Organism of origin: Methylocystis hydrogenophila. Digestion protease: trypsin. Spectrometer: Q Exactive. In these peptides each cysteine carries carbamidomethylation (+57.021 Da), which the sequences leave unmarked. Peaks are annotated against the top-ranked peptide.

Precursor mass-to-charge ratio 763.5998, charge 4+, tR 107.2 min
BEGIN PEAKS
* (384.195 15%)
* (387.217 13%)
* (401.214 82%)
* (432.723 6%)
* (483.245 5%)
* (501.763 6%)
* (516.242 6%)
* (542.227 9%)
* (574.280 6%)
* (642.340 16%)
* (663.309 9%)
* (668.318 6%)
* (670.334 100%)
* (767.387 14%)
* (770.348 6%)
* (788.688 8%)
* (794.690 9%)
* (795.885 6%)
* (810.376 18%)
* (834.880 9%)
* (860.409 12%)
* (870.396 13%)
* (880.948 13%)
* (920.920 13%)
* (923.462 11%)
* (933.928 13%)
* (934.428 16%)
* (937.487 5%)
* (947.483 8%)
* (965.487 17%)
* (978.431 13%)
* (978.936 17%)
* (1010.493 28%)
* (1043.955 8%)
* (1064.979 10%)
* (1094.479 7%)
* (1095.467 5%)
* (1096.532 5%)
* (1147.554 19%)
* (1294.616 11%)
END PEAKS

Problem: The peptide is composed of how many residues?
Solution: Residues: 26.

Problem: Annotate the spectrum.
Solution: 384.195 is b_7(2+) | 387.217 is b_3 | 401.214 is y_3 | 432.723 is b_8(2+) | 483.245 is b_9(2+) | 516.242 is y_4 | 542.227 is int PPTMD | 574.280 is y_9(2+) | 642.340 is a_6 | 663.309 is y_5 | 670.334 is b_6 | 767.387 is b_7 | 794.690 is y_20(3+) | 810.376 is y_6 | 834.880 is y_13(2+) | 870.396 is y_14(2+) | 920.920 is y_15(2+) | 923.462 is y_7 | 937.487 is a_9 | 947.483 is b_9-H2O | 965.487 is b_9 | 978.431 is y_16(2+) | 978.936 is y_16(2+) iso1 | 1010.493 is y_8 | 1043.955 is y_17(2+) | 1094.479 is y_18(2+) | 1096.532 is b_10 | 1147.554 is y_9 | 1294.616 is y_10

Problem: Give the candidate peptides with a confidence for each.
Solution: VMRPGEPPTMDTAENMFHSLFFDPER
Assignment confidence: high, 99%
Other contenders: nothing close

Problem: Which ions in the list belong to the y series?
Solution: y3, y4, y5, y6, y7, y8, y9, y10, y13, y14, y15, y16, y17, y18 and y20.

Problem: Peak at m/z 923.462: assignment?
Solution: The peak at m/z 923.462 is y_7: the last 7 residues (LFFDPER), charge 1+.

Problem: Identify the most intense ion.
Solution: m/z: 670.334 | Ion: b_6 | Description: the first 6 residues (VMRPGE), charge 1+

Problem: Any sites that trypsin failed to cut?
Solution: No site was missed.